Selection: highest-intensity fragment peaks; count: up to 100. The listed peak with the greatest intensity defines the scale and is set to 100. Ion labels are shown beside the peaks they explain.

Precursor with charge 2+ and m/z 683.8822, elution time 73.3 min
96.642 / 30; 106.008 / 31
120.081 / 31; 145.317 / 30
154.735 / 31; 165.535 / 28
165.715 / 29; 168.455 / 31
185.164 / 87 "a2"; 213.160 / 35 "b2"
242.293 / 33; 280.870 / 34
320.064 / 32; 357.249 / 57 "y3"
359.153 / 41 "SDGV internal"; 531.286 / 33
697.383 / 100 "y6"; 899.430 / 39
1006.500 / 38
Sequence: VISDGVVPENPLK [90%]
Mods: none
Calculated mass: 1365.7504 Da
Precursor mass error: -0.4 ppm
Explained intensity: 42%
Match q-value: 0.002
Protein: Signal transducer and activator of transcription (LOC115587839, A0A671V6R4)
Residues: 646-658
Protein's organism: Sparus aurata

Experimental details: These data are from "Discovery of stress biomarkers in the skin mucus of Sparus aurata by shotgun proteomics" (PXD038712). The sample derives from Sparus aurata. Recorded for this sample: material: skin mucus; treatment: hypoxia. The protease here was trypsin. Which instrument? Q Exactive.